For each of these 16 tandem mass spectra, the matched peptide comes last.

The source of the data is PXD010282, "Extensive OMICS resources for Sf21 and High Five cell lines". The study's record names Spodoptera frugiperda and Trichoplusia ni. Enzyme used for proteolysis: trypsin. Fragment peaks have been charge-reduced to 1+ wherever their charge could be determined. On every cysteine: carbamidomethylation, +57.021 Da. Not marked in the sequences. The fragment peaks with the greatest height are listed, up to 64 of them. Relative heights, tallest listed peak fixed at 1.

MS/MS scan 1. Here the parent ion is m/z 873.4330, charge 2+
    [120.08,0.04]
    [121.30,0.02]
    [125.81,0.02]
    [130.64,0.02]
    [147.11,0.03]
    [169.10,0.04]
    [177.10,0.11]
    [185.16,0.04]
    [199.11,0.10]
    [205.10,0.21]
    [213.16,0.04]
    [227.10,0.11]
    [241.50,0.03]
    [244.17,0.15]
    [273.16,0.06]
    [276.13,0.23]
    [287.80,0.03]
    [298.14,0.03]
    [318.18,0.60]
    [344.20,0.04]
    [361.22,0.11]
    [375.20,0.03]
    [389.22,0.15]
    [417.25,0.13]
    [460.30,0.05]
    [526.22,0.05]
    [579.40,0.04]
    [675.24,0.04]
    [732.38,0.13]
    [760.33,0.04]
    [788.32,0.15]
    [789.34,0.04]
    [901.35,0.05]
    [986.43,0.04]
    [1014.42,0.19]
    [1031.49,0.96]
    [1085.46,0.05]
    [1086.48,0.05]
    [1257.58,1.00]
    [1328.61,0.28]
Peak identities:
120.08 → F immonium
147.11 → y1+
169.10 → int. AP
177.10 → a2+
199.11 → int. PE-CO
205.10 → b2+
213.16 → int. LV
227.10 → int. PE
244.17 → y2+
318.18 → b3+
417.25 → b4+
526.22 → int. PEPSD
732.38 → y7+
1031.49 → y10+
1257.58 → y12+
1328.61 → y13+
Match: GFLVAPEPSDGCSALPK picked at isotope +1 (prob. 0.99)
Monoisotopic mass: 1743.8502 Da; Measured neutral mass: 1744.851 Da (M+1 peak); Residues whose order the peaks leave open: G1-F2, P6-E7, P8-D10, G11-L15

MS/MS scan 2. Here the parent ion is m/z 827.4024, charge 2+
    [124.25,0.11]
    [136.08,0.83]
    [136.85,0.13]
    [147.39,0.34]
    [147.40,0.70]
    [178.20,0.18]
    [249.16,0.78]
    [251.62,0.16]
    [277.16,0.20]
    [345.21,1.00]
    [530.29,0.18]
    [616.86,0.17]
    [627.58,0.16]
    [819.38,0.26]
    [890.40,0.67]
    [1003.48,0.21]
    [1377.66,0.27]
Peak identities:
136.08 → Y immonium
249.16 → a2+
277.16 → b2+
345.21 → y3+
530.29 → y5+
890.40 → y8+
1003.48 → y9+
Match: YLGSTQLACEGQPTK picked at isotope +1 (prob. 0.90)
Monoisotopic mass: 1651.7876 Da; Measured neutral mass: 1652.790 Da (M+1 peak); Residues whose order the peaks leave open: Y1-L2, G3-Q6, A8-E10, G11-Q12, P13-K15

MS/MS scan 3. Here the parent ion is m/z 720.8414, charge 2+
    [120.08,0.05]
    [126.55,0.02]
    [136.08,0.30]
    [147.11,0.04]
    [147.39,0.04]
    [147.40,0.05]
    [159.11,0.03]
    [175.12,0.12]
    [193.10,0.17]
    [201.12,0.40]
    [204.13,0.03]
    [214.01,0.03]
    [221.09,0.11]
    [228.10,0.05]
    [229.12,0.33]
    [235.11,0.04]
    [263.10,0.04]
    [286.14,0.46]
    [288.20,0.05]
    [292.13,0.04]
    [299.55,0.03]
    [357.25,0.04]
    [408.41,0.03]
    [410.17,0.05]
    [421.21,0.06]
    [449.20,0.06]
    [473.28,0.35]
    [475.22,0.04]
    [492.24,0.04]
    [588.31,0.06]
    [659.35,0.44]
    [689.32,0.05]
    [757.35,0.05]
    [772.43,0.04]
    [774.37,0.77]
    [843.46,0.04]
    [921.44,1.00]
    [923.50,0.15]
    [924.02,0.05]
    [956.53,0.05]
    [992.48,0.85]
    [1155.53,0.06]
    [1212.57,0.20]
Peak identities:
120.08 → F immonium
136.08 → Y immonium
175.12 → y1+
193.10 → int. GY-CO
201.12 → a2+
221.09 → int. GY
229.12 → b2+
235.11 → int. YA
263.10 → int. FN(deam)
286.14 → b3+
288.20 → y2+
292.13 → int. GYA
421.21 → a4+
449.20 → b4+
473.28 → y4+
588.31 → y5+
659.35 → y6+
757.35 → y7-NH3+
774.37 → y7+
921.44 → y8+
992.48 → y9+
1155.53 → y10+
1212.57 → y11+
Match: DLGYAFN(deam)ADGQLR (prob. 0.99)
Monoisotopic mass: 1439.6681 Da; Measured neutral mass: 1439.668 Da; Residues whose order the peaks leave open: D1-L2, G10-Q11

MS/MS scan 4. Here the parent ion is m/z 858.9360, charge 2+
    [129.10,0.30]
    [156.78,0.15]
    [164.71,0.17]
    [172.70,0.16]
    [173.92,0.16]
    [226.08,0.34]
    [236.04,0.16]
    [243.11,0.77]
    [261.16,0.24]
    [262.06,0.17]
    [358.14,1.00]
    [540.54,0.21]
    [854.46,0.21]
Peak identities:
129.10 → y1-H2O+
226.08 → b2-NH3+
243.11 → b2+
261.16 → y2+
358.14 → b3+
854.46 → y7+
Match: NQDLYIDHLETLNK picked at isotope +1 (prob. 0.90)
Monoisotopic mass: 1714.8526 Da; Measured neutral mass: 1715.857 Da (M+1 peak); Residues whose order the peaks leave open: N1-Q2, L4-D7, H8-L12, N13-K14

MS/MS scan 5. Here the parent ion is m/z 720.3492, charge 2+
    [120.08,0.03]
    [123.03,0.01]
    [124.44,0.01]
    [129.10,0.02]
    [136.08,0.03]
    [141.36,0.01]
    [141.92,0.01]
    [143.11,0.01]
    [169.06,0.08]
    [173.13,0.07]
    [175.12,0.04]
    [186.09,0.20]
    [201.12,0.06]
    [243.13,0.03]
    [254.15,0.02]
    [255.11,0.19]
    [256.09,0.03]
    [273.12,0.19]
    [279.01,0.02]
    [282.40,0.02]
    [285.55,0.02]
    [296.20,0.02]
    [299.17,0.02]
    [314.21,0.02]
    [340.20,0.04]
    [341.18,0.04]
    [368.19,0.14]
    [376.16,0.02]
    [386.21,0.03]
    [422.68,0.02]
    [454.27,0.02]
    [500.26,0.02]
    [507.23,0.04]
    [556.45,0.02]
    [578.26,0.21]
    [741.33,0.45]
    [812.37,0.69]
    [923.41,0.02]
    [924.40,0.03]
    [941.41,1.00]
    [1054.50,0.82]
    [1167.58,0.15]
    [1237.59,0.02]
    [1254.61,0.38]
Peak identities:
136.08 → Y immonium
169.06 → b2-NH3+
173.13 → int. SL-CO
175.12 → y1+
186.09 → b2+
201.12 → int. SL
243.13 → int. LE
255.11 → b3-H2O+
256.09 → b3-NH3+
273.12 → b3+
296.20 → int. SLL-H2O
314.21 → int. SLL
368.19 → b4-H2O+
376.16 → y2-NH3+
386.21 → b4+
507.23 → y3+
578.26 → y4+
741.33 → y5+
812.37 → y6+
923.41 → y7-H2O+
941.41 → y7+
1054.50 → y8+
1167.58 → y9+
1237.59 → y10-NH3+
1254.61 → y10+
Match: GQSLLEAYANW(diox)R (prob. 0.90)
Monoisotopic mass: 1438.6841 Da; Measured neutral mass: 1438.684 Da; Residues whose order the peaks leave open: G1-Q2, N10-W11

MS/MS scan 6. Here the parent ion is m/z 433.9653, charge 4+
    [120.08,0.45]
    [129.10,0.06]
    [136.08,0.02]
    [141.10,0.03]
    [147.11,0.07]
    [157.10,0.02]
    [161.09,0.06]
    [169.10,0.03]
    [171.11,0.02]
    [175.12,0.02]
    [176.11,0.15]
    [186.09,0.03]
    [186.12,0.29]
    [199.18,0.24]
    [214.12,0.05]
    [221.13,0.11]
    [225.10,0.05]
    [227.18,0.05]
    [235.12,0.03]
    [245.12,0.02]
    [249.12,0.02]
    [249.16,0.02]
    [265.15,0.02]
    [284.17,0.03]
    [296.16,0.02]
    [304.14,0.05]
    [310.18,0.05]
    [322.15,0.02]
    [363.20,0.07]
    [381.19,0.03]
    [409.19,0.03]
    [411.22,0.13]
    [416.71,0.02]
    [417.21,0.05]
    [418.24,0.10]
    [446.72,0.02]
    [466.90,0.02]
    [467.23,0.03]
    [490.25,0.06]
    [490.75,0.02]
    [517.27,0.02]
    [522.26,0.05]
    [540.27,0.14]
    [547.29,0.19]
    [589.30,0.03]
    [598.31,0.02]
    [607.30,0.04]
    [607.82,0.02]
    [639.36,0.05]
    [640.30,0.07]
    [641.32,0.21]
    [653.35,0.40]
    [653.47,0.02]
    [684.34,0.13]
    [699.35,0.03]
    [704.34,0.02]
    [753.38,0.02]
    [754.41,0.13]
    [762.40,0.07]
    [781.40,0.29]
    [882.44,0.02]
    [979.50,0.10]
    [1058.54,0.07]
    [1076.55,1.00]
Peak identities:
120.08 → F immonium
129.10 → int. GV-CO
157.10 → int. GV
175.12 → y1+
221.13 → a2+
225.10 → int. SH
235.12 → int. HP
245.12 → y2-NH3+
249.12 → b2+
296.16 → int. PPT
304.14 → int. PSH-H2O
322.15 → int. PSH
409.19 → int. SPSH
418.24 → y4+
490.25 → y9++
547.29 → y5+
607.30 → y11++
684.34 → y6+
699.35 → y13++
781.40 → y7+
882.44 → y8+
979.50 → y9+
1058.54 → y10-H2O+
1076.55 → y10+
Match: FTSPSHPPTPHEGVSR (prob. 0.99)
Monoisotopic mass: 1731.8329 Da; Measured neutral mass: 1731.832 Da; Residues whose order the peaks leave open: F1-T2, P4-S5, G13-S15

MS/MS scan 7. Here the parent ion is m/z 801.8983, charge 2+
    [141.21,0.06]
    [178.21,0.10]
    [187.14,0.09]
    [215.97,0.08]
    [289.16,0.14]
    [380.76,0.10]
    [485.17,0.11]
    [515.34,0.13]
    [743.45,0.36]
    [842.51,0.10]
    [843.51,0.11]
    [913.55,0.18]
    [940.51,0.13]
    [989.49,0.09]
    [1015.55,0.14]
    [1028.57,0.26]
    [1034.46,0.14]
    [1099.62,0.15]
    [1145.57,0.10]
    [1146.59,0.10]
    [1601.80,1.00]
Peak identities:
289.16 → y3+
485.17 → b4-H2O+
515.34 → y5+
743.45 → y7+
842.51 → y8+
843.51 → y8+ 13C
913.55 → y9+
1028.57 → y10+
1099.62 → y11+
1601.80 → precursor+
Match: EPEM(ox)ADAVVELIGGR picked at isotope +1 (prob. 0.95)
Monoisotopic mass: 1600.7767 Da; Measured neutral mass: 1601.782 Da (M+1 peak); Residues whose order the peaks leave open: E1-M4, V9-E10, G13-R15

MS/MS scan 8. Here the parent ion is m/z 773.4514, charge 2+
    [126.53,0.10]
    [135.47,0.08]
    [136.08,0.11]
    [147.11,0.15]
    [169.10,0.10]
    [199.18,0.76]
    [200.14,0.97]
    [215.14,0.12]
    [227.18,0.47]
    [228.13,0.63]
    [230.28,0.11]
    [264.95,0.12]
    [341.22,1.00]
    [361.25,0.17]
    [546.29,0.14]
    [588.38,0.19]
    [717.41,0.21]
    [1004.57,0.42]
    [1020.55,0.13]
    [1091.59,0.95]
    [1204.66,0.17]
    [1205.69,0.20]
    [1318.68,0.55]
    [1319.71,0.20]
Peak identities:
147.11 → y1+
199.18 → a2+
200.14 → int. IN-CO
215.14 → int. IT
227.18 → b2+
228.13 → int. IN
341.22 → b3+
361.25 → y3+
588.38 → y5+
717.41 → y6+
1004.57 → y9+
1091.59 → y10+
1204.66 → y11+
Match: IINLSSSIENITIK picked at isotope +1 (prob. 0.99)
Monoisotopic mass: 1543.8821 Da; Measured neutral mass: 1544.888 Da (M+1 peak); Residues whose order the peaks leave open: S6-I8, N10-I11, T12-I13

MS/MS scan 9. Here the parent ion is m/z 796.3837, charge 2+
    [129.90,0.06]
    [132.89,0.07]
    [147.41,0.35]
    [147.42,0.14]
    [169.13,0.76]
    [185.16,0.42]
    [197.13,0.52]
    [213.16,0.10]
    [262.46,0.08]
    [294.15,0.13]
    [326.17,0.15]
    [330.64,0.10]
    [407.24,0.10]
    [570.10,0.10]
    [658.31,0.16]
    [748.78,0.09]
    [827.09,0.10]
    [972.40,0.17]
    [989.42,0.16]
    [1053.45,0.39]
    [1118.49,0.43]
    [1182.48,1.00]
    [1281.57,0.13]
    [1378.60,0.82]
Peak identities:
169.13 → int. PV-CO
185.16 → a2+
197.13 → int. PV
213.16 → b2+
294.15 → y2+
326.17 → int. PVE
1053.45 → y9+
1118.49 → y10-CH4SO+
1182.48 → y10+
1281.57 → y11+
1378.60 → y12+
Match: VLPVEDGDTEEIM(ox)K picked at isotope +1 (prob. 0.90)
Monoisotopic mass: 1589.7495 Da; Measured neutral mass: 1590.753 Da (M+1 peak); Residues whose order the peaks leave open: V1-L2, D6-I12, M13-K14

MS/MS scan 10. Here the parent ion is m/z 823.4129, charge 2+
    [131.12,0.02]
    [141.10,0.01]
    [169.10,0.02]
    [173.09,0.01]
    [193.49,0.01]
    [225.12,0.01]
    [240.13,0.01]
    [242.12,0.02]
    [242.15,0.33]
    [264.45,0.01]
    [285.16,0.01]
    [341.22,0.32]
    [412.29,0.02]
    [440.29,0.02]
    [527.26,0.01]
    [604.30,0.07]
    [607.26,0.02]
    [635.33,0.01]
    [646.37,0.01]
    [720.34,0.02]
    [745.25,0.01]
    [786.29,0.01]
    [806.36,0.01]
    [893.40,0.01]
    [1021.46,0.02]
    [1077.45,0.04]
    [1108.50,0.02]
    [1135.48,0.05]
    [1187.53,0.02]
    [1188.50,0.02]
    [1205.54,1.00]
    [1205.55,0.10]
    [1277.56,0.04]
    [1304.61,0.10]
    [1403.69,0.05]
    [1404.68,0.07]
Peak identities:
225.12 → b2-NH3+
242.15 → b2+
341.22 → b3+
412.29 → a4+
440.29 → b4+
604.30 → y5+
806.36 → y7+
893.40 → y8+
1021.46 → y10+
1108.50 → y11+
1187.53 → y12-H2O+
1188.50 → y12-NH3+
1205.54 → y12+
1304.61 → y13+
1403.69 → y14+
Match: LQVVPSGASSDGERDK picked at isotope +1 (prob. 0.99)
Monoisotopic mass: 1643.8115 Da; Measured neutral mass: 1644.811 Da (M+1 peak); Residues whose order the peaks leave open: L1-Q2, G7-A8, S10-D11, G12-K16

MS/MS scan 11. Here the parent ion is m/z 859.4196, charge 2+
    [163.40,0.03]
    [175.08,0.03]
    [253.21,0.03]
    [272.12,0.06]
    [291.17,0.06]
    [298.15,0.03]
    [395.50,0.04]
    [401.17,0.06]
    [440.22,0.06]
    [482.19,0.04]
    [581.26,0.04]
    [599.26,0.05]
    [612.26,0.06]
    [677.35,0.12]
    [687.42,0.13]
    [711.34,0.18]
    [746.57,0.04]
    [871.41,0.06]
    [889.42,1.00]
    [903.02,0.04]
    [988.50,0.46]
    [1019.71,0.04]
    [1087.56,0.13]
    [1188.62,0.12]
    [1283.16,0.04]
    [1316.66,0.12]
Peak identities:
272.12 → b3+
291.17 → y3+
401.17 → b4+
612.26 → b7-H2O+
677.35 → y7+
711.34 → b8-H2O+
871.41 → y9-H2O+
889.42 → y9+
988.50 → y10+
1087.56 → y11+
1188.62 → y12+
1316.66 → y14+
Match: N(deam)GVEGATVVPDGETVGSK picked at isotope +1 (prob. 0.90)
Monoisotopic mass: 1715.8214 Da; Measured neutral mass: 1716.825 Da (M+1 peak); Residues whose order the peaks leave open: N1-V3, G5-A6, P10-D11, G12-V15, G16-K18

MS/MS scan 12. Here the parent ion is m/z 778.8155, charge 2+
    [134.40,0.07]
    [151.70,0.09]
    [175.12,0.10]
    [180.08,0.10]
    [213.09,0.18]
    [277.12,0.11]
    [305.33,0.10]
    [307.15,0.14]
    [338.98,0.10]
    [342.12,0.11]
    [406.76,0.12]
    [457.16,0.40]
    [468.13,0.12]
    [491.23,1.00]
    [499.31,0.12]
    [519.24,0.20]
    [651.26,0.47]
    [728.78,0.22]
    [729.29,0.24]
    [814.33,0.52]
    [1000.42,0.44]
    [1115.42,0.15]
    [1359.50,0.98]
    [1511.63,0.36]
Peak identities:
213.09 → int. PD
307.15 → y2+
457.16 → int. PDED
491.23 → y4+
651.26 → y5+
728.78 → y11++
814.33 → y6+
1000.42 → y7+
1115.42 → y8+
1359.50 → y10+
Match: VPDEDWYCPSCK picked at isotope +1 (prob. 0.99)
Monoisotopic mass: 1554.6119 Da; Measured neutral mass: 1555.616 Da (M+1 peak); Residues whose order the peaks leave open: D3-E4, P9-S10, C11-K12

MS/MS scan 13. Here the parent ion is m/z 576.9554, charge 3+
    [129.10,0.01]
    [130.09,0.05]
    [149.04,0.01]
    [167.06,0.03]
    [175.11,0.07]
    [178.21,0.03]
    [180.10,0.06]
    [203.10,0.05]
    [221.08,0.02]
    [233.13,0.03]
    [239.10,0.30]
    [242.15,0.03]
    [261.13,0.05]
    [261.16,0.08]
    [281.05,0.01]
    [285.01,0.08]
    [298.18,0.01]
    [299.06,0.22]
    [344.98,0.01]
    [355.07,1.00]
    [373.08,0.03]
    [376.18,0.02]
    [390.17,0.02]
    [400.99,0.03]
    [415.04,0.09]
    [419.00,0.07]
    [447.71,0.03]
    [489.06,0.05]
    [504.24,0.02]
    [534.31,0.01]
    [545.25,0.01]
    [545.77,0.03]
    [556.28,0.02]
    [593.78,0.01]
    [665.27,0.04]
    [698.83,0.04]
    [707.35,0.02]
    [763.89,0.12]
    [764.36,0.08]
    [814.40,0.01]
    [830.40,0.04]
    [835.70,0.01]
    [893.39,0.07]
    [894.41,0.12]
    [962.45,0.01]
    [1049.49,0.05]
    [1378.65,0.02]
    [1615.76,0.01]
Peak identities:
129.10 → y1-H2O+
130.09 → y1-NH3+
175.11 → a2+
203.10 → b2+
261.16 → y2+
298.18 → b3-H2O+
376.18 → y3+
504.24 → y4+
593.78 → y11++
698.83 → y13-NH3++
707.35 → y13++
763.89 → y14++
814.40 → y15++
962.45 → y9+
1049.49 → y10+
Match: TTIQVHSGSSNLQN(deam)NK (prob. 0.95)
Monoisotopic mass: 1727.8438 Da; Measured neutral mass: 1727.844 Da; Residues whose order the peaks leave open: Q4-V5, G8-L12, N15-K16

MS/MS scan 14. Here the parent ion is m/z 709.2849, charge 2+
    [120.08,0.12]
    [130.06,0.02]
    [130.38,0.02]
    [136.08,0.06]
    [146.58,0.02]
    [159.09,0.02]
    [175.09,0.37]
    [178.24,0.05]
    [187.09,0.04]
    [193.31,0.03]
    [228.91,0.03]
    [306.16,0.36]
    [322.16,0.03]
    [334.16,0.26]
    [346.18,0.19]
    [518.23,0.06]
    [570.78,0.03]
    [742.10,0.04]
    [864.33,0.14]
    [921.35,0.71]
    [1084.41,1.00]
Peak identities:
120.08 → F immonium
136.08 → Y immonium
159.09 → W immonium
306.16 → a2+
334.16 → b2+
346.18 → y3+
518.23 → y5+
864.33 → y8+
921.35 → y9+
1084.41 → y10+
Match: FWYGGCEGN(deam)GNR (prob. 0.90)
Monoisotopic mass: 1416.5517 Da; Measured neutral mass: 1416.555 Da; Residues whose order the peaks leave open: F1-W2, G5-E7, G8-N9, G10-R12

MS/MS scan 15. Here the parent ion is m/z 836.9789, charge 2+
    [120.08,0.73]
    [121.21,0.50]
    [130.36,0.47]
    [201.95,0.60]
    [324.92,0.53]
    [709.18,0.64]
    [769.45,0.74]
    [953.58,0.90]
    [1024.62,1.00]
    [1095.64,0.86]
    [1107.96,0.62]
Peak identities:
769.45 → y7+
953.58 → y9+
1024.62 → y10+
1095.64 → y11+
Match: TVAAAYAALAPALAELR picked at isotope +1 (prob. 0.85)
Monoisotopic mass: 1670.9356 Da; Measured neutral mass: 1671.943 Da (M+1 peak); Residues whose order the peaks leave open: T1-Y6, L9-A10, P11-R17

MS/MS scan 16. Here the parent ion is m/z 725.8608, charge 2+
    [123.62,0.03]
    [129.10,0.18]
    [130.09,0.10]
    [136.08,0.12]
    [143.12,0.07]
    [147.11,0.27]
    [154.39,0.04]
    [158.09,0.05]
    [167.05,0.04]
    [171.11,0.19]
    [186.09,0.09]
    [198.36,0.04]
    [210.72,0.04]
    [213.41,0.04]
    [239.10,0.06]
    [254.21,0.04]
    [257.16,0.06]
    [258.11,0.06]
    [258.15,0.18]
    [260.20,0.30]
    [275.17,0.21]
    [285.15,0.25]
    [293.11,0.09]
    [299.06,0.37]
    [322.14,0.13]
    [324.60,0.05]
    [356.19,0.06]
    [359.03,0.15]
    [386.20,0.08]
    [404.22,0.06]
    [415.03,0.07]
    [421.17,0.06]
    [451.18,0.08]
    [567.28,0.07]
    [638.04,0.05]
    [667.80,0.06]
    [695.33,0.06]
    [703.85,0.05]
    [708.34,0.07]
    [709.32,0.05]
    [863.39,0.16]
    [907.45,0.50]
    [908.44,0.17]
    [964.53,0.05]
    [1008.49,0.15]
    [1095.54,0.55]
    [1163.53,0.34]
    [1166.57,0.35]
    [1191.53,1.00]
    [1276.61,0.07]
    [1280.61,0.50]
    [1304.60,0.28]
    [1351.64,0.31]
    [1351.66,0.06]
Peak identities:
129.10 → y1-H2O+
130.09 → y1-NH3+
143.12 → a2+
147.11 → y1+
158.09 → int. AN-CO
171.11 → b2+
186.09 → int. AN
257.16 → a3+
260.20 → y2+
285.15 → b3+
356.19 → b4+
421.17 → int. TPAE(na)
695.33 → b8-NH3+
863.39 → b9+
907.45 → y8+
1008.49 → y9+
1095.54 → y10+
1163.53 → a12+
1166.57 → y11+
1191.53 → b12+
1276.61 → a13+
1280.61 → y12+
1304.60 → b13+
1351.64 → y13+
Match: VANASTPAEQAELK with a sodium ion in place of a proton (+21.982 Da); the site is not settled (prob. 0.90)
Measured neutral mass: 1449.707 Da